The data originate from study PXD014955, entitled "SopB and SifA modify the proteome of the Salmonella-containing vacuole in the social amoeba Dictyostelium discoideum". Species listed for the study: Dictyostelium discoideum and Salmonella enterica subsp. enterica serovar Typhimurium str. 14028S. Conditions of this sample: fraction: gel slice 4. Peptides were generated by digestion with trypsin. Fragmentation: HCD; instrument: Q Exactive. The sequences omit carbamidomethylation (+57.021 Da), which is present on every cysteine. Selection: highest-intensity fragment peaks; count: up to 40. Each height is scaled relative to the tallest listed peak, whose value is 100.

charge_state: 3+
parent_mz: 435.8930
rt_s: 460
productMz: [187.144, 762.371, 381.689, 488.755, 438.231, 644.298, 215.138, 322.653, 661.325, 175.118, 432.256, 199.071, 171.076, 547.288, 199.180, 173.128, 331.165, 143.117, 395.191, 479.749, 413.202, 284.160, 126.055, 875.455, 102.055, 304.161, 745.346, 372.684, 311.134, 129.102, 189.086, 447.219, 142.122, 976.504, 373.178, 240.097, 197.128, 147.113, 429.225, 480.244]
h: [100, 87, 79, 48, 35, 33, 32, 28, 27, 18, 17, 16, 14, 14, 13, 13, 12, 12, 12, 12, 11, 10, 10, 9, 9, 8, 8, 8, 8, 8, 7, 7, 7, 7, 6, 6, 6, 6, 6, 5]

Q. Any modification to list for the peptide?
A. No reportable modification.

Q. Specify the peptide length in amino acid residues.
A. 11 residues.

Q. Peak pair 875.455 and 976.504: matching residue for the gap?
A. The separation is 101.049, consistent with threonine (T) at residue mass 101.048.

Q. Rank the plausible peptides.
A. ESITITNDKER
Confidence: 0.99
Other contenders: none

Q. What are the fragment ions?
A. a1 (102.06); y1 (175.12); int. IT-CO (187.14); a2 (189.09); int. IT-H2O (197.13); b2-H2O (199.07); int. IT (215.14); y2 (304.16); y5-NH3^2+ (322.65); y5^2+ (331.17); y6-H2O^2+ (372.68); y6-NH3^2+ (373.18); y6^2+ (381.69); b4-H2O (413.20); y7-H2O^2+ (429.23); y3 (432.26); y7^2+ (438.23); y8-H2O^2+ (479.75); y8-NH3^2+ (480.24); y8^2+ (488.76); y5-NH3 (644.30); y5 (661.33); y6-NH3 (745.35); y6 (762.37); y7 (875.46); y8 (976.50)

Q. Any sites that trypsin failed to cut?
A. 1 skipped, after K9.

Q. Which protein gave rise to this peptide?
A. Luminal-binding protein 2 (bip2, Q8T869, Dictyostelium discoideum), residues 525 to 535.